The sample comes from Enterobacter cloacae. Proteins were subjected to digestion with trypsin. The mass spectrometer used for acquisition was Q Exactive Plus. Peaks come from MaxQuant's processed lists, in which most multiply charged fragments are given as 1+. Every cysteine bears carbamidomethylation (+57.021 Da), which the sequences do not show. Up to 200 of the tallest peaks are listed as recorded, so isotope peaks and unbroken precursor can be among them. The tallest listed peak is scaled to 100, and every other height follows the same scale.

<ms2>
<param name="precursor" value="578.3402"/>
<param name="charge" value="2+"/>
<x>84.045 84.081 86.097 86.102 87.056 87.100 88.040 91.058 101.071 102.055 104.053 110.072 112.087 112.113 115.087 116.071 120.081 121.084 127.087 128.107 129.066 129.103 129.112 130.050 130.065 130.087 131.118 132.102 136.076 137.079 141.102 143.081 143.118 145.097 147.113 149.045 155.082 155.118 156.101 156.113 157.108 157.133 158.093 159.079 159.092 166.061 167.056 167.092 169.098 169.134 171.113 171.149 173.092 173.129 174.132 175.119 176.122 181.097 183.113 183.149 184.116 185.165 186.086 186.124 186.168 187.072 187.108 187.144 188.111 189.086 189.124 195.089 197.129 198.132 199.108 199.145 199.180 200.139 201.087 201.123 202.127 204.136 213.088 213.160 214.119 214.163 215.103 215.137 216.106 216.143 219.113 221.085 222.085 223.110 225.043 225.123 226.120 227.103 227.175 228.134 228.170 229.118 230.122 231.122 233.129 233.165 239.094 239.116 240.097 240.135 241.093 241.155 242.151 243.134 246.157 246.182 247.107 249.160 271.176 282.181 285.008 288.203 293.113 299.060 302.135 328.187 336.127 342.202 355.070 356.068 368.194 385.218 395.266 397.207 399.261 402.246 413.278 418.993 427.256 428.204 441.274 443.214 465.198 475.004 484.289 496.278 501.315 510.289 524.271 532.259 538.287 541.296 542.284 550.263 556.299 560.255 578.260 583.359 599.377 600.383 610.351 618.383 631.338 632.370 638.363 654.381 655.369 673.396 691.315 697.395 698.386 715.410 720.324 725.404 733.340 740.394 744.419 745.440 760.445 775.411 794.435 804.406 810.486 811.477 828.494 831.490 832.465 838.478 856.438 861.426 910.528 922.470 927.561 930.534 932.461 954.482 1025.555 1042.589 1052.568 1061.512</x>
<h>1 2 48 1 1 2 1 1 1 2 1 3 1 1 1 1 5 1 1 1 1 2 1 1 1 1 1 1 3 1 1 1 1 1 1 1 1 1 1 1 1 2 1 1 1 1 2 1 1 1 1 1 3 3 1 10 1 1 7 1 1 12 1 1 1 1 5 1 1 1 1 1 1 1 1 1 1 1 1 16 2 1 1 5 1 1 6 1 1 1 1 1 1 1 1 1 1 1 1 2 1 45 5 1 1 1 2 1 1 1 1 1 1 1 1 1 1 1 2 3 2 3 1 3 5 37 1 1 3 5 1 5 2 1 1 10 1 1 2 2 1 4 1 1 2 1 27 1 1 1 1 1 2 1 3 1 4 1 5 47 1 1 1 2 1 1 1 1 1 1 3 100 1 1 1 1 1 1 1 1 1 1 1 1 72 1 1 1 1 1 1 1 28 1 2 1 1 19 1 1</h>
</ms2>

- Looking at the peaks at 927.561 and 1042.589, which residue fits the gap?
  A difference of 115.028 is observed; it matches aspartate (D), residue mass 115.027.

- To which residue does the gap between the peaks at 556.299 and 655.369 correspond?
  Observed 99.070, residue mass 99.068, matched to valine (V).

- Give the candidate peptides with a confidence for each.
  LDVLDVVNLR, high, 99%

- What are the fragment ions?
  175.119	y1
288.203	y2
402.246	y3
501.315	y4
600.383	y5
715.410	y6
828.494	y7
927.561	y8
1042.589	y9
229.118	b2
328.187	b3
441.274	b4
556.299	b5
655.369	b6
157.108	y1-H2O
158.093	y1-NH3
271.176	y2-NH3
385.218	y3-NH3
484.289	y4-NH3
583.359	y5-NH3
697.395	y6-H2O
698.386	y6-NH3
810.486	y7-H2O
910.528	y8-NH3
1025.555	y9-NH3
538.287	b5-H2O
201.123	a2
413.278	a4
171.149	int. VV-CO
185.165	int. VL-CO
186.124	int. VN-CO
187.108	int. DV-CO
199.145	int. VV
200.139	int. NL-CO
213.160	int. VL
214.119	int. VN
215.103	int. DV
228.134	int. NL
427.256	int. VLDV
443.214	int. DVLD
86.097	imm L/I
87.056	imm N
88.040	imm D
112.087	imm R-NH3
129.112	imm R
87.100	imm L/I 13C
176.122	y1 13C
186.168	int. VL-CO 13C
188.111	int. DV-CO 13C
202.127	a2 13C
214.163	int. VL 13C
216.106	int. DV 13C
230.122	b2 13C
231.122	b2 13C2